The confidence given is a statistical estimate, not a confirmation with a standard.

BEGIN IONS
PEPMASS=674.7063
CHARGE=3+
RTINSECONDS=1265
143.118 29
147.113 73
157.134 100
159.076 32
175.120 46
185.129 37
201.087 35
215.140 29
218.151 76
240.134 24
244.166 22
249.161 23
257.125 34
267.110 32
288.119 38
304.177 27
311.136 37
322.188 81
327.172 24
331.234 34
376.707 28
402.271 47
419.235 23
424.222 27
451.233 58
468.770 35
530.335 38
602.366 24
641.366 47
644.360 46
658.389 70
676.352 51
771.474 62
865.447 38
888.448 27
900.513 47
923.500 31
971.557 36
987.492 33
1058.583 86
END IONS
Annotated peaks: a2+ (157.134), y10+ (1058.583), b3+ (322.188), y2+ (218.151), y1+ (147.113), y6+ (658.389), y7+ (771.474), b4+ (451.233), y6-NH3+ (641.366), y4+ (402.271), y8+ (900.513), int. SAE (288.119), y5+ (530.335), b8+ (865.447), b2+ (185.129), y9+ (971.557), int. AE (201.087), int. QQ (257.125), y3+ (331.234), int. HE (267.110), int. SA (159.076), b3-H2O+ (304.177), b8-H2O++ (424.222)
Proposed sequence: AIHEKSQAVSAEIQQALAK - 99%
Mods: none
Bond coverage: 14 of 18
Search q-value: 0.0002
Protein: DUF4398 domain-containing protein (NITMOv2_0279, A0A0K2G6Y9)
Protein positions: 176-194
Taxon: Nitrospira moscoviensis
Neutral mass: 2021.097 Da
Residues the ladder does not order: A1-I2, K5-A8

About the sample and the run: Taxon: Nitrospira moscoviensis. Sample conditions: strain: M-1; genome: NZ_CP011801.1; material: cells; medium: NOB mineral salts medium with nitrite; setting: membrane bioreactor, steady state; extract: membrane protein fraction (DDM solubilised). Protein cleavage by trypsin. Instrument for these spectra: Q Exactive.